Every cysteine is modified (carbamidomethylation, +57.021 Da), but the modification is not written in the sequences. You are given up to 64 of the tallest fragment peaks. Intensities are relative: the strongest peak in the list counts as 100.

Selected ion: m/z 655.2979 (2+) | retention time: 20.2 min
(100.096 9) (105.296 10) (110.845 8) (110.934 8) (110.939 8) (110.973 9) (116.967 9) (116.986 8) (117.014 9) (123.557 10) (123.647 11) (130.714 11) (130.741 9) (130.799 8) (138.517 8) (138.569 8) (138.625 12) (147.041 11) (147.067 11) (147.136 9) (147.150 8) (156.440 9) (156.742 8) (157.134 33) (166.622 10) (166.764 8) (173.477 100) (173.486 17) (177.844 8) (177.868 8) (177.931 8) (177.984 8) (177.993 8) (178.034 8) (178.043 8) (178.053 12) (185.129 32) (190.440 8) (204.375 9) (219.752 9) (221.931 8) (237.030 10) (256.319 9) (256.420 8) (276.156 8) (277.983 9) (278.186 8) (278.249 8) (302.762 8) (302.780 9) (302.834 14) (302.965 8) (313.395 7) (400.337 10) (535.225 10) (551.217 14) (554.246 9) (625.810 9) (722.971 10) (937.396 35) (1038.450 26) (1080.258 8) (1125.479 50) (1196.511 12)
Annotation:
mz,ion
276.156,y2
551.217,y4
937.396,y8
1038.450,y9
1125.479,y10
1196.511,y11
185.129,b2
157.134,a2
Rank 1: LASTGDTICDEK
Confidence in the match: 99%
Formula: C52H88N14O23S
Calculated mass: 1308.5867 Da
Intensity explained: 26%
Backbone bonds with an ion: 6 of 11
Source protein: Elongation factor G (fusA, Q72CI3)
Position in protein: 383-394
Neutral mass: 1308.581 Da

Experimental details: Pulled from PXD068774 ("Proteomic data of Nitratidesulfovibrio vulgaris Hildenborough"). The biological source of the sample is Nitratidesulfovibrio vulgaris str. Hildenborough. Cell pellets freeze-thaw lysed, deoxycholate, DTT/IAA, in-solution trypsin digestion, BSA spike, C18 ziptip desalting; nanoLC C18 120-min gradient, Orbitrap Fusion positive mode, CID MS2 in ion trap, label-free. Conditions of this sample: strain: Hildenborough DSM 644; material: whole cell pellet; treatment: no sulfamethoxazole; dose: 0 µM; medium: hydrogen, acetate, sulfate; time: day 31, late stationary phase; extract: tryptic digest of crude extract. The sample was digested using trypsin. Instrument and fragmentation method: Orbitrap Fusion, HCD.